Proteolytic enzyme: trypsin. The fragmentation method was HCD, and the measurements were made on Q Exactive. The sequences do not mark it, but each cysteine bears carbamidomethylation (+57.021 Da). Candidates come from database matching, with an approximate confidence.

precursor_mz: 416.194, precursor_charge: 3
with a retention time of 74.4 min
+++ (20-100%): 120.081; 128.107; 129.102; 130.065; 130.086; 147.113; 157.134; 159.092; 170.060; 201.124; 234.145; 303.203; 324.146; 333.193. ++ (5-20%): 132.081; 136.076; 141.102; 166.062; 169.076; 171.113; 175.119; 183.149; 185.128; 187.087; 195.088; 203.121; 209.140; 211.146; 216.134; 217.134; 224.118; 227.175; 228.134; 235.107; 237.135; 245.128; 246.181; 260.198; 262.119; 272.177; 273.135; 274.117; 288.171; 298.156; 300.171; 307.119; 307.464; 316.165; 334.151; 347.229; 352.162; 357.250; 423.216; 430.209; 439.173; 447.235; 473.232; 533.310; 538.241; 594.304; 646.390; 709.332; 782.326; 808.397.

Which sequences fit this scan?
N[Deamidated]WHVDFNWK, 98%

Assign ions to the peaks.
147.113 y1 +K; 333.193 y2 +W; 447.235 y3 +N; 224.118 y3^2; 594.304 y4 +F; 709.332 y5 +D; 808.397 y6 +V; 473.232 y7^2 +H; 439.173 b3 +N[Deamidated]WH; 538.241 b4 +V; 129.102 y1-H2O; 130.086 y1-NH3; 316.165 y2-NH3; 430.209 y3-NH3; 782.326 b6-H2O; 274.117 a2; 352.162 internal HVD; 423.216 internal WHV; 120.081 imm(F); 159.092 imm(W)

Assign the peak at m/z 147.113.
You are looking at y1 at m/z 147.113, which corresponds to the last residue (K), charge 1+.

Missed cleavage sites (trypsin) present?
Missed cleavages: none.

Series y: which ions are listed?
y1, y2, y3, y4, y5, y6 and y7.

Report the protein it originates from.
Oligopeptide/dipeptide ABC transporter, periplasmic peptide-binding protein, putative (TDE_0985, Q73P15), residues 241 to 249.